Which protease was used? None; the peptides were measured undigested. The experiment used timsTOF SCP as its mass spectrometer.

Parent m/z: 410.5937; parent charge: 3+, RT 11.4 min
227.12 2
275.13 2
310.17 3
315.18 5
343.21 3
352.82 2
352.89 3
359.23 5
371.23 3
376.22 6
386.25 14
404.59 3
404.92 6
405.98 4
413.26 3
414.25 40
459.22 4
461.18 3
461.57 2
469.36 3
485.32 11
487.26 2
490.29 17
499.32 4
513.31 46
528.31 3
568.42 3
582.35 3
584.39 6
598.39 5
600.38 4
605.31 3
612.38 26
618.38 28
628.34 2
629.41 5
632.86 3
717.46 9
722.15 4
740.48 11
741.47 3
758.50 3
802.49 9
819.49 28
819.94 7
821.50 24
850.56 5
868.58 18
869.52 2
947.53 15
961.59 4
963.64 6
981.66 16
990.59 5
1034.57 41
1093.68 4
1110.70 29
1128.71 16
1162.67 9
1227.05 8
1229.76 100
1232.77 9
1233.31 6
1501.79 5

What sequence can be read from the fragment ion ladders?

The neutral mass calculated from the precursor m/z 410.5937 and charge 3+ is 1228.759 Da.

y ions: C-terminus first, starting mass water plus a proton (19.018):
y(n) 490.29: +471.27 = an unresolved gap
y(n) 618.38: +128.09 = K
y(n) 717.46: +99.08 = V
MH+ minus the last y ion: 512.31 = an unresolved gap

Starting from a proton (1.007), the b series reads from the N-terminus:
b(n) 315.18: +314.17 = possibly K + W
b(n) 414.25: +99.07 = V
b(n) 513.31: +99.06 = V
b(n) 612.38: +99.07 = V
b(n) 740.48: +128.10 = K
b(n) 868.58: +128.10 = K
b(n) 981.66: +113.08 = L/I
b(n) 1110.70: +129.04 = E
Delta mass, final b ion to full peptide (MH+ minus water): 101.06 = T

Reading, N- to C-terminus: [314.17 Da]VVVKKLET (unresolved stretches are given as masses). L stands for leucine or isoleucine, which have the same mass.

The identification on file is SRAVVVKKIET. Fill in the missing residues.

314.17 Da is SRA, whose residues add up to 314.170.
Whole peptide: calculated 1228.750 Da, measured 1228.759.

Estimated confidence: 0.99
What each peak is: b2-NH3 (227.12), b3 (315.18), y6(2+) (359.23), internal-KIE (371.23), a4 (386.25), parent-H2O(3+) (404.59), parent-NH3(3+) (404.92), b4 (414.25), internal-VKKI (469.36), a5 (485.32), y4 (490.29), internal-KKIE (499.32), b5 (513.31), a6 (584.39), y5-H2O (600.38), b6 (612.38), y5 (618.38), y6 (717.46), b7 (740.48), b7 M+1 (741.47), b8-H2O (850.56), b8 (868.58), b9-H2O (963.64), b9 (981.66), b10-NH3 (1093.68), b10 (1110.70), parent (1229.76)